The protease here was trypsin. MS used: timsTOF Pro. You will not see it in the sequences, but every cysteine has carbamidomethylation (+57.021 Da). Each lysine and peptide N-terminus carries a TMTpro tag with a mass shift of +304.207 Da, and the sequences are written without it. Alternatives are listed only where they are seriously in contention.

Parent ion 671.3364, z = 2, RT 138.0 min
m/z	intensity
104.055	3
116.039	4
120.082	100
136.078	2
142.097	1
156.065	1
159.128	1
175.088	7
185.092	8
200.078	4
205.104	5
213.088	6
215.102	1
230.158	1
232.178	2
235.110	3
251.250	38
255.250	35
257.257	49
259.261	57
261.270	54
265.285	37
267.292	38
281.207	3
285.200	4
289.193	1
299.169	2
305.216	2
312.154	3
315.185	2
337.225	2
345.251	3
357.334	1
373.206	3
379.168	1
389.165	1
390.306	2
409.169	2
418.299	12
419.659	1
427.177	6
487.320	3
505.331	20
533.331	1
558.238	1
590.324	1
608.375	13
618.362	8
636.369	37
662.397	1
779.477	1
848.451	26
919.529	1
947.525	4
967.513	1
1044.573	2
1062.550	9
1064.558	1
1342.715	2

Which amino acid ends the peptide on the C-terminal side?
Asparagine, symbol N.

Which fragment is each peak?
418.299 b(1) +I; 505.331 b(2) +S; 636.369 b(3) +M; 848.451 b(5) +PD; 947.525 b(6) +V; 1062.550 b(7) +D; 487.320 b(2)-H2O; 618.362 b(3)-H2O; 390.306 a(1); 608.375 a(3); 919.529 a(6); 312.154 internal-PDV; 104.055 imm(M); 120.082 imm(F); 305.216 intact tag

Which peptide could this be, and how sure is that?
1. ISMPDVDFN | 0.98

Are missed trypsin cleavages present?
None were missed.

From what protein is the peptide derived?
Neuroblast differentiation-associated protein AHNAK isoform X20 (Ahnak, A0A9J7GVT0), residues 2241 to 2249.